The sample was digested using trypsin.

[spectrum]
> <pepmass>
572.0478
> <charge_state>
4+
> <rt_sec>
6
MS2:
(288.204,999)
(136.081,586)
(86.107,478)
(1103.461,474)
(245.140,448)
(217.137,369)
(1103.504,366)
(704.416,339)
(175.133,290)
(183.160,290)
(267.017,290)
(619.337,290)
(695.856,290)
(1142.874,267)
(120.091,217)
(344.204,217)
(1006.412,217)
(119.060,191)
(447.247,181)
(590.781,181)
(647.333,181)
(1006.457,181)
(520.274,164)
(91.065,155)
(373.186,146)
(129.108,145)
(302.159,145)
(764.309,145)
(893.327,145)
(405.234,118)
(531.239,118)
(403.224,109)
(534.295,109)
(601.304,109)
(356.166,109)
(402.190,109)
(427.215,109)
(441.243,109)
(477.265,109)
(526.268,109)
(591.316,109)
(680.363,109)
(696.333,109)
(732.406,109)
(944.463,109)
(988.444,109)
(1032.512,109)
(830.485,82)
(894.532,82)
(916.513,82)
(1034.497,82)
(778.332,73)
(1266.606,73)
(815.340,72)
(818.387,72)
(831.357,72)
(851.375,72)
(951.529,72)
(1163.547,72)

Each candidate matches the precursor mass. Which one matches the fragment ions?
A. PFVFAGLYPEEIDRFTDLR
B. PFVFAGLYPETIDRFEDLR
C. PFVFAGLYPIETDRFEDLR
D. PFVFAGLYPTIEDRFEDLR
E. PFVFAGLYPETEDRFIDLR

C fits best. Matched b and y fragment ions: 7 for A, 7 for B, 9 for C, 7 for D and 7 for E.

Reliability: 0.99
Matched peaks: {"217.14": "a2", "245.14": "b2", "288.20": "y2", "344.20": "b3", "373.19": "internal TDR", "403.22": "y3", "441.24": "internal PIET", "526.27": "y8(2+)", "590.78": "y9(2+)", "601.30": "b6-H2O", "619.34": "b6", "647.33": "y10(2+)", "695.86": "y11(2+)", "704.42": "a7", "732.41": "b7", "818.39": "y6-NH3", "1034.50": "y8-NH3", "1163.55": "y9-NH3"}